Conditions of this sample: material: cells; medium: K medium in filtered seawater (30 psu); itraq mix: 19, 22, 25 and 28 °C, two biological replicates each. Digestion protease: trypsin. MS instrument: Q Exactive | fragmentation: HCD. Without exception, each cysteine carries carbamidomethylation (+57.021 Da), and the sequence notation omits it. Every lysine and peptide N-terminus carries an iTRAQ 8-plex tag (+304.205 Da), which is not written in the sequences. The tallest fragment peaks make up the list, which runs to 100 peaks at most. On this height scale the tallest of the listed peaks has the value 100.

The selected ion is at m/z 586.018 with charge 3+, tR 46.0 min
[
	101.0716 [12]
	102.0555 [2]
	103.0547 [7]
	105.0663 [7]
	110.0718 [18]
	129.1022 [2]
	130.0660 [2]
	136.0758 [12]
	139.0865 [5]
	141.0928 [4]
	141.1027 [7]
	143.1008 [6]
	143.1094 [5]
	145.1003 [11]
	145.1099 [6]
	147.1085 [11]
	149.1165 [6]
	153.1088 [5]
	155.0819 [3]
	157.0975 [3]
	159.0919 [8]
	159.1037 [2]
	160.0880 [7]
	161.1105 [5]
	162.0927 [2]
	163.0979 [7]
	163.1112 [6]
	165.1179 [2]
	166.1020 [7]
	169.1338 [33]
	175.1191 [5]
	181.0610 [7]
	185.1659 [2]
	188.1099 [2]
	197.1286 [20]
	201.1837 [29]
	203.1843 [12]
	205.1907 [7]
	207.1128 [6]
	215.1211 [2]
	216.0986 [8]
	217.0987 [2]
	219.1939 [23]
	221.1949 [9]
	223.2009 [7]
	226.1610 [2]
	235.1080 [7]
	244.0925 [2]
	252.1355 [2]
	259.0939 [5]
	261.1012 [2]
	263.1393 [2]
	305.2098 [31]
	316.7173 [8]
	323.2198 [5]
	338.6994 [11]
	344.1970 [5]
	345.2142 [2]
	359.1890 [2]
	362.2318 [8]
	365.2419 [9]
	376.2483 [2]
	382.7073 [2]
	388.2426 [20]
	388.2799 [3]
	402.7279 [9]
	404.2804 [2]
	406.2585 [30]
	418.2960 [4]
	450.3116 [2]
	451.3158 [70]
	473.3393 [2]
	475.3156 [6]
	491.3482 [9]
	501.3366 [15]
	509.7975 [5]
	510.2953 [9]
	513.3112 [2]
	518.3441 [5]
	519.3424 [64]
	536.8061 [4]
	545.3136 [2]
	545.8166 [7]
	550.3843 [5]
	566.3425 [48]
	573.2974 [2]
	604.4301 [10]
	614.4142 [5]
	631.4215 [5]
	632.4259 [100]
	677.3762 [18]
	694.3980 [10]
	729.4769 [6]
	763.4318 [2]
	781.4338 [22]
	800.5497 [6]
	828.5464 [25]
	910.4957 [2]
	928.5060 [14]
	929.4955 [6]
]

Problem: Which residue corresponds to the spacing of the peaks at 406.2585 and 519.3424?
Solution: Subtraction gives 113.0839, which matches the residue mass of leucine or isoleucine (L/I) (113.0841).

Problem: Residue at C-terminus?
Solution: K = lysine.

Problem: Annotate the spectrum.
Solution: 451.3158 [y1 +K]; 226.1610 [y1^2]; 566.3425 [y2 +D]; 694.3980 [y3 +Q]; 781.4338 [y4 +S]; 928.5060 [y5 +F]; 406.2585 [b1 +T]; 519.3424 [b2 +I]; 632.4259 [b3 +L]; 729.4769 [b4 +P]; 828.5464 [b5 +V]; 677.3762 [y3-NH3]; 338.6994 [y3-H2O^2]; 382.7073 [y4-NH3^2]; 910.4957 [y5-H2O]; 501.3366 [b2-H2O]; 614.4142 [b3-H2O]; 491.3482 [a2]; 604.4301 [a3]; 800.5497 [a5]; 169.1338 [PV-CO internal]; 197.1286 [PV internal]; 207.1128 [FS-CO internal]; 216.0986 [SQ internal]; 235.1080 [FS internal]; 244.0925 [QD internal]; 344.1970 [PVF internal]; 101.0716 [imm(Q)]; 305.2098 [tag ion]

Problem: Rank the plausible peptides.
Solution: TILPVFSQDK - very high

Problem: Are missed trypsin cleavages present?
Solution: Count: 0.

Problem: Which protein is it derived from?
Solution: Photosystem I reaction center subunit III (PCOR1329_LOCUS11048, A0ABN9QH21, Prorocentrum cordatum), residues 560 to 569 (not unique: other genes encoding it, 2).

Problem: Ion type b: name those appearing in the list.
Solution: b1, b2, b3, b4 and b5.

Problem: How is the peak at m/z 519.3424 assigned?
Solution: m/z: 519.3424 | Ion: b2 | Description: the first 2 residues (TI), charge 1+